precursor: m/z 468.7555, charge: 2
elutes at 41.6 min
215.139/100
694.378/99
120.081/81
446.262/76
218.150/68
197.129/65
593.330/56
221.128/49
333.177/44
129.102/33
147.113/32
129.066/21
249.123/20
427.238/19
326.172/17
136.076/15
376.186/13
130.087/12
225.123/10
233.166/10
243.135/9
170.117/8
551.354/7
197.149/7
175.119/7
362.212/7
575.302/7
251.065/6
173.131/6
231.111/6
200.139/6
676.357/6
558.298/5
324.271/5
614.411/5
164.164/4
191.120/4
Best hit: EITFLDAK [99%]
Elemental formula: C43H69N9O14
Calculated monoisotopic mass: 935.4964 Da
Precursor mass error: +0.1 ppm
Bonds covered: 6 of 7
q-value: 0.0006
Source protein: Inverted formin-2 (INF2, Q27J81)
Location: 629-636
Measured neutral mass: 935.496 Da
Stretches of unproven order: E1-I2
Fragment ions:
a2	215.139
y6	694.378
imm. F	120.081
y4	446.262
y2	218.150
y5	593.330
int(TF-CO)	221.128
y3	333.177
y1-H2O	129.102
y1	147.113
int(TF)	249.123
b3-H2O	326.172
int(FLD)	376.186
y1-NH3	130.087
b2-H2O	225.123
b2	243.135
int(TF-H2O)	231.111
y2-H2O	200.139

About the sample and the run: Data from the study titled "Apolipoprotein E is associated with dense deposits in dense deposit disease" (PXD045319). The biological material was derived from Homo sapiens. Sample details: material: laser-microdissected glomeruli (FFPE kidney biopsy). Digested with trypsin.